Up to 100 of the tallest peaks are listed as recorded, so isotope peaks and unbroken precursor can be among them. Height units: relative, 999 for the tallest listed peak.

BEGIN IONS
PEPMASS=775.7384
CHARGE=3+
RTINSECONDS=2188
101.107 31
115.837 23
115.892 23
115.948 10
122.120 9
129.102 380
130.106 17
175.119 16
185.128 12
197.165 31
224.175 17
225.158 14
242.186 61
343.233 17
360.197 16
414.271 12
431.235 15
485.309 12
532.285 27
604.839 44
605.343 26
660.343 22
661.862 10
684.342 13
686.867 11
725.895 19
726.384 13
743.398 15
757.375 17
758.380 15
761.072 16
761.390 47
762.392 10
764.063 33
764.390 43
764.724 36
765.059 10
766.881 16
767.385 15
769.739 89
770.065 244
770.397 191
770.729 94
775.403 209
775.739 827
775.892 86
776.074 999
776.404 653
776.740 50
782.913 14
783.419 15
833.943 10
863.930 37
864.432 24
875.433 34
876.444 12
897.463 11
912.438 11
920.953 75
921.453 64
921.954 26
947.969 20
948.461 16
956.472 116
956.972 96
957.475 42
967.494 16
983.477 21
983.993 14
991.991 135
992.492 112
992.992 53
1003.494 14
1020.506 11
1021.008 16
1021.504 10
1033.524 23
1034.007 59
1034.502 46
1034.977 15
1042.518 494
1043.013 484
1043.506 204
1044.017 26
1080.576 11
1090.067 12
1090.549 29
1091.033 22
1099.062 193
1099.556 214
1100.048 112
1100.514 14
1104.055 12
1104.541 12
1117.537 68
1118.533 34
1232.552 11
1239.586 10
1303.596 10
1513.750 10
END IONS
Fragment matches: 101.107 a1+; 175.119 y1+; 185.128 int IA; 224.175 b2-H2O+; 225.158 b2-NH3+; 242.186 b2+; 343.233 b3+; 360.197 y3+; 414.271 b4+; 431.235 y4+; 485.309 b5+; 532.285 y5+; 604.839 b12++; 605.343 b12++ isotope; 660.343 y6+; 661.862 b13++; 725.895 b14++; 757.375 y14++; 761.390 y7+; 762.392 y7+ isotope; 769.739 precursor-H2O+++; 770.065 precursor-NH3+++; 770.397 precursor-NH3+++ isotope; 770.729 precursor-NH3+++ 2nd isotope; 775.739 precursor+++; 776.074 precursor+++ isotope; 776.404 precursor+++ 2nd isotope; 776.740 precursor+++ 3rd isotope; 782.913 b15++; 783.419 b15++ isotope; 863.930 y16++; 864.432 y16++ isotope; 875.433 y8+; 876.444 y8+ isotope; 897.463 b17++; 912.438 y17-NH3++; 920.953 y17++; 921.453 y17++ isotope; 921.954 y17++ 2nd isotope; 947.969 y18-NH3++; 956.472 y18++; 956.972 y18++ isotope; 957.475 y18++ 2nd isotope; 983.477 y19-NH3++; 991.991 y19++; 992.492 y19++ isotope; 992.992 y19++ 2nd isotope; 1003.494 y9+; 1033.524 y20-H2O++; 1034.007 y20-NH3++; 1034.502 y20-NH3++ isotope; 1042.518 y20++; 1043.013 y20++ isotope; 1043.506 y20++ 2nd isotope; 1090.067 y21-H2O++; 1090.549 y21-NH3++; 1099.062 y21++; 1099.556 y21++ isotope; 1100.048 y21++ 2nd isotope; 1100.514 y10-NH3+; 1117.537 y10+; 1118.533 y10+ isotope; 1232.552 y11+; 1303.596 y12+; 1513.750 y14+
Suggested sequence: KLTAANGRPIADNQNTQTAGQR
Probability: 99%
Modifications: none | Calculated monoisotopic mass: 2324.1945 Da | Bond coverage: 18 of 21 | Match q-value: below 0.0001

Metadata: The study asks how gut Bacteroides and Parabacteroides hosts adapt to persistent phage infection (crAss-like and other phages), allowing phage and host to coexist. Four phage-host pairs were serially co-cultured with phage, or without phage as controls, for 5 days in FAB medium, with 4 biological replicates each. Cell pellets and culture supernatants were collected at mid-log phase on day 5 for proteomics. Pellets and lyophilized supernatants were lysed in SDS/TEAB, reduced with DTT, alkylated with IAA and trypsin-digested on S-Trap columns. 1D nanoLC-MS/MS ran on a 75 cm C18 column with a 140 min gradient on an Orbitrap Exploris 480, top-15 DDA. Digest: trypsin. Peptides were fragmented with HCD and the spectra were recorded on Orbitrap Exploris 480.